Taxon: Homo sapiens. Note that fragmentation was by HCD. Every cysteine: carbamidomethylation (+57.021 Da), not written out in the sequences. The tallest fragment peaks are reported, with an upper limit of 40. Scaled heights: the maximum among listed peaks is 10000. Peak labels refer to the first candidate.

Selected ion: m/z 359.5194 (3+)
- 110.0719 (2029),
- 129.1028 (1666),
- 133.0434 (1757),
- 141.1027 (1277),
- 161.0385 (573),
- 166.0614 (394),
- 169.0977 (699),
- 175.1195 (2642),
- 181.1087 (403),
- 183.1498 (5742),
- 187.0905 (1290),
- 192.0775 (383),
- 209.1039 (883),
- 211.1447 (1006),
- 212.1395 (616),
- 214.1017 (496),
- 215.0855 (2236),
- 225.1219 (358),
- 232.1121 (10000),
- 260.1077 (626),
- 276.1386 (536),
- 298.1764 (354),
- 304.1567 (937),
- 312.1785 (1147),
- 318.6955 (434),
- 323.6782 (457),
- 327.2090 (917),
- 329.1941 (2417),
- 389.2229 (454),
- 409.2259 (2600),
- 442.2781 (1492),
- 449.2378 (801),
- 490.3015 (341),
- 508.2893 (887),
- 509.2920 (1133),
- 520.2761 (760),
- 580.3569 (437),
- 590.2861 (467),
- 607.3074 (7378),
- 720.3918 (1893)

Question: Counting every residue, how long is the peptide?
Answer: A total of 9 residues.

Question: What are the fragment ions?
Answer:
m/z 175.1195: y1 +R
m/z 312.1785: y2 +H
m/z 449.2378: y3 +H
m/z 225.1219: y3^2+
m/z 520.2761: y4 +A
m/z 607.3074: y5 +S
m/z 304.1567: y5^2+
m/z 720.3918: y6 +I
m/z 409.2259: y7^2+ +P
m/z 260.1077: b2 +CV
m/z 590.2861: y5-NH3
m/z 133.0434: a1
m/z 232.1121: a2
m/z 181.1087: internal AH-CO
m/z 183.1498: internal PI-CO
m/z 209.1039: internal AH
m/z 211.1447: internal PI
m/z 298.1764: internal PIS
m/z 110.0719: immonium H

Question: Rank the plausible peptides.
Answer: CVPISAHHR
Est. probability: 0.99

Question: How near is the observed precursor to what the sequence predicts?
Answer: Compared with the calculated m/z (359.5188), the error amounts to +1.7 ppm.